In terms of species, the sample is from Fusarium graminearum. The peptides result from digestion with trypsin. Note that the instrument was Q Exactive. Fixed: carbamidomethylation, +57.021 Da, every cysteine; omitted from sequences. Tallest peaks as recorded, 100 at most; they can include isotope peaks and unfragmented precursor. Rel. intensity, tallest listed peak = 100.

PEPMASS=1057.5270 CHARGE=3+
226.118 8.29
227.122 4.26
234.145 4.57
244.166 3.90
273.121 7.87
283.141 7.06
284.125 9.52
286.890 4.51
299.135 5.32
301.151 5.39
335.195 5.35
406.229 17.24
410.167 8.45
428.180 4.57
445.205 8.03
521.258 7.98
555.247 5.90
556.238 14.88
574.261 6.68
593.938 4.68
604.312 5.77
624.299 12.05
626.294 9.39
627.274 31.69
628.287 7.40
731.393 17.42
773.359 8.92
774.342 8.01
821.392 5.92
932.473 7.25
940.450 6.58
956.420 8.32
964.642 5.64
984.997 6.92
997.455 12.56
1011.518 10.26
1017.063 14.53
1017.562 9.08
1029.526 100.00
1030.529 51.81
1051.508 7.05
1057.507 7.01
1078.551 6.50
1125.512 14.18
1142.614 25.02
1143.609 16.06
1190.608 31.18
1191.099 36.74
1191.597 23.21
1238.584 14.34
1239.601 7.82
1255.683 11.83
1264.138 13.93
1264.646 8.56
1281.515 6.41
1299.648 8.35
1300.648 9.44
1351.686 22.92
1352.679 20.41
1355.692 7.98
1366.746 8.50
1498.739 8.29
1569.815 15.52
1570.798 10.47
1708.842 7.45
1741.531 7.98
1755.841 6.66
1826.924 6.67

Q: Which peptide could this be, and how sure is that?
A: QATSGQAFPQSVFDHWQILPGGSPLDATSK (99%)

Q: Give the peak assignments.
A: 234.145 = y_2+, 335.195 = y_3+, 406.229 = y_4+, 521.258 = y_5+, 731.393 = y_7+, 932.473 = y_10+, 1029.526 = y_11+, 1142.614 = y_12+, 1255.683 = y_13+, 1569.815 = y_15+, 984.997 = y_18++, 1190.608 = y_22++, 1264.138 = y_23++, 1299.648 = y_24++, 301.151 = b_3+, 445.205 = b_5+, 1011.518 = y_11-H2O+, 1366.746 = y_14-NH3+, 283.141 = b_3-H2O+, 284.125 = b_3-NH3+, 428.180 = b_5-NH3+, 555.247 = b_6-H2O+, 556.238 = b_6-NH3+, 626.294 = b_7-H2O+, 627.274 = b_7-NH3+, 773.359 = b_8-H2O+, 774.342 = b_8-NH3+, 1051.508 = p-H2O+++, 226.118 = int. PQ, 273.121 = int. SGQ, 299.135 = int. PGGS, 1030.529 = y_11+ 13C, 1143.609 = y_12+ 13C, 1191.099 = y_22++ 13C, 1191.597 = y_22++ 13C2, 1264.646 = y_23++ 13C

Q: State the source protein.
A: Elongation factor 2 (FUG_LOCUS187912, A0A2H3G3C5, Gibberella zeae), residues 787 to 816.

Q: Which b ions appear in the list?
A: b3 and b5.

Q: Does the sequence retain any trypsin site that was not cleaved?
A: No missed cleavages.

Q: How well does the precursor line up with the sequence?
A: m/z (calc) = 1057.5229; error = +3.9 ppm.